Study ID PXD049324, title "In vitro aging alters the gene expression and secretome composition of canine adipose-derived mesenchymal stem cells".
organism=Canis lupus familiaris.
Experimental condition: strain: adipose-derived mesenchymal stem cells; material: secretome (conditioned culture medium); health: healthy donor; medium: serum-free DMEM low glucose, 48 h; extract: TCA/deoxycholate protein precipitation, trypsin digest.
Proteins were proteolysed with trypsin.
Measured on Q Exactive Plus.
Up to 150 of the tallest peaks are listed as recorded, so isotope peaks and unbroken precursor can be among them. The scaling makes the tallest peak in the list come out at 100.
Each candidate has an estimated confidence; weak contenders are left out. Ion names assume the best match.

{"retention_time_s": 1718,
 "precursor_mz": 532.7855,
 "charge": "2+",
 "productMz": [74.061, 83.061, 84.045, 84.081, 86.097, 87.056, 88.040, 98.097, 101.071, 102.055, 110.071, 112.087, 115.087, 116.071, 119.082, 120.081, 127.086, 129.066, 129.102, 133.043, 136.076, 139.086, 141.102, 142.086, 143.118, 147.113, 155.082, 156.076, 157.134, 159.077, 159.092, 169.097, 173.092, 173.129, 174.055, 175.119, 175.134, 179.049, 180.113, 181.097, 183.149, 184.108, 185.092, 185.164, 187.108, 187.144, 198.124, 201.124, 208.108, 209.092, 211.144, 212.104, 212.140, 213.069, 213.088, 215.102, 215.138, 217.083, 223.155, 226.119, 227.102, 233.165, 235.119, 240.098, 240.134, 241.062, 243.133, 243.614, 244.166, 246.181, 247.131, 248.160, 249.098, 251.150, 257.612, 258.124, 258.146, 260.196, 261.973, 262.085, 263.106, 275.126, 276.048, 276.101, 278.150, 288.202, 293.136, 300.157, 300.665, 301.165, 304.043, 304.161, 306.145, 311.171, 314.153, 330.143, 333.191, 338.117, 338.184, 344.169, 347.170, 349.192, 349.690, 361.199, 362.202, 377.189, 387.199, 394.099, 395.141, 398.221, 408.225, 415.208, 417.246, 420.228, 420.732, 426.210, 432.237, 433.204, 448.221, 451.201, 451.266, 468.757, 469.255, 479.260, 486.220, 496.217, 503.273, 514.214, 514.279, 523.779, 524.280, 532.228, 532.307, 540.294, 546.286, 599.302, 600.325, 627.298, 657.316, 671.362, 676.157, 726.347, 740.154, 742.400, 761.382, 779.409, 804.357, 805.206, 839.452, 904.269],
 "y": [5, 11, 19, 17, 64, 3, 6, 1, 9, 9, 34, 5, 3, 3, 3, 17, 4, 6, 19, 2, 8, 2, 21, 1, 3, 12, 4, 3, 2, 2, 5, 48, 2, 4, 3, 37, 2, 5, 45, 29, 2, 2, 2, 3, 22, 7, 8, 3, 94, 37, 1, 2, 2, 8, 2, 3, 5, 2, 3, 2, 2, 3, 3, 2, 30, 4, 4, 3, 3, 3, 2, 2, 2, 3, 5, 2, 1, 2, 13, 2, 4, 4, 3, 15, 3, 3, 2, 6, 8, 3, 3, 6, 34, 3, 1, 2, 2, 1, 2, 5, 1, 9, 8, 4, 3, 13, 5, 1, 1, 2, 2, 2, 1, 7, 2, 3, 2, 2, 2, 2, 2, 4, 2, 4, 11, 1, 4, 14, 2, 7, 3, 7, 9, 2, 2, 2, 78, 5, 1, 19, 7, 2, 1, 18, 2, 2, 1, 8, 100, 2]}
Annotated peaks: 84.045 imm Q-NH3, 101.071 a1, 112.087 imm R-NH3, 141.102 int PA-CO, 159.092 imm W, 169.097 int PA, 175.119 y1, 198.124 a2, 208.108 b2-H2O, 209.092 b2-NH3, 226.119 b2, 240.134 int PAA, 258.124 int AW, 300.665 y5^2, 301.165 y5^2 M+1, 306.145 b3-NH3, 311.171 int AAPA, 344.169 y2-NH3, 361.199 y2, 408.225 int PAAPA, 415.208 y3-NH3, 420.228 y8^2, 420.732 y8^2 M+1, 426.210 int PAAW, 432.237 y3, 448.221 b5-NH3, 468.757 y9^2, 469.255 y9^2 M+1, 479.260 int PAAPAA, 503.273 y4, 523.779 prec-H2O^2, 524.280 prec-H2O^2 M+1, 600.325 y5, 671.362 y6, 742.400 y7, 839.452 y8
Top candidate: QPPAAPAAWR
P(correct): 0.99
Modified residues: none; Error: +0.1 ppm; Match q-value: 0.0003; Protein match: Lysyl oxidase homolog (LOX, A0A8C0Q980); Residues the ladder does not order: none